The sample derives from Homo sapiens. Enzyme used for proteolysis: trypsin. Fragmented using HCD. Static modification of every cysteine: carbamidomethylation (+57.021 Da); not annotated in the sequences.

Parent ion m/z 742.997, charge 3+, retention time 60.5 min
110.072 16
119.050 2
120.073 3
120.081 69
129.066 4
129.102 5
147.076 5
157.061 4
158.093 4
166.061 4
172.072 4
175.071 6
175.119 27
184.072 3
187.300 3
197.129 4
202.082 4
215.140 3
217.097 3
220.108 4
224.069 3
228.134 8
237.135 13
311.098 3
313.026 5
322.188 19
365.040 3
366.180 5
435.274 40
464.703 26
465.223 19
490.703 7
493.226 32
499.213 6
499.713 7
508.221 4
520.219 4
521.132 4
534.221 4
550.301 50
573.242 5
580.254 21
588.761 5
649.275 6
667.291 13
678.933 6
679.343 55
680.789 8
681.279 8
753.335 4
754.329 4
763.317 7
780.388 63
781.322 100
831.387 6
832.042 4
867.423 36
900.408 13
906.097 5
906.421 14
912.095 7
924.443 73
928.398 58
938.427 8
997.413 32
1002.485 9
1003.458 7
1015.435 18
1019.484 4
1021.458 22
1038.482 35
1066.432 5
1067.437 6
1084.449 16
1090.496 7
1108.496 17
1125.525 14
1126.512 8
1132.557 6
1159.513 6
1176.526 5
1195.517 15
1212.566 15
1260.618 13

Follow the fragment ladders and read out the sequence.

The 3+ precursor ion, m/z 742.997, has neutral mass 2225.969 Da.

Starting from water plus a proton (19.018), the y series reads from the C-terminus:
y1 175.119: +156.101 = R
y2 322.188: +147.069 = F
y3 435.274: +113.086 = L/I
y4 550.301: +115.027 = D
y5 679.343: +129.042 = E
y6 780.388: +101.045 = T
y7 867.423: +87.035 = S
y8 924.443: +57.020 = G
y9 1038.482: +114.039 = N
y10 1125.525: +87.043 = S
y11 1212.566: +87.041 = S
The gap from the last y ion to the whole peptide (MH+) is 1014.41, which corresponds to an unread stretch

The b ladder begins at 1.007 (a proton) and is read from the N-terminus:
b? 493.226: +492.219 = an unread stretch
b? 580.254: +87.028 = S
b? 667.291: +87.037 = S
b? 781.322: +114.031 = N
b? 928.398: +147.076 = F
b? 1015.435: +87.037 = S

Partial sequence: [gap 492.219]SSNFSSSNGSTEDLFR. Any L could be I.

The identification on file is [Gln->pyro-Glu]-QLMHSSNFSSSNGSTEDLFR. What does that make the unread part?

[Gln->pyro-Glu]-QLMH accounts for the 492.219 gap (calc. 492.215).
Whole peptide: calculated 2225.965 Da, measured 2225.969.

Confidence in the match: 99%
Peak identities: y1 at 175.119, y2 at 322.188, y3 at 435.274, y4 at 550.301, y5 at 679.343, y6 at 780.388, y7 at 867.423, y8 at 924.443, y9 at 1038.482, y10 at 1125.525, y11 at 1212.566, b4 at 493.226, b5 at 580.254, b6 at 667.291, b7 at 781.322, b8 at 928.398, b8++ at 464.703, b9 at 1015.435, b9++ at 508.221, b13++ at 680.789, y1-NH3 at 158.093, y8-H2O at 906.421, y9-NH3 at 1021.458, y10-NH3 at 1108.496, y11-NH3 at 1195.517, b6-H2O at 649.275, b7-H2O at 763.317, b9-H2O at 997.413, b9-H2O++ at 499.213, b9-NH3++ at 499.713, b10-H2O at 1084.449, a2 at 197.129, a7 at 753.335, a8 at 900.408, internal SS-CO at 147.076, internal SS-H2O at 157.061, internal NG at 172.072, internal SS at 175.071, internal SN-H2O at 184.072, internal SN at 202.082, imm(H) at 110.072, imm(F) at 120.081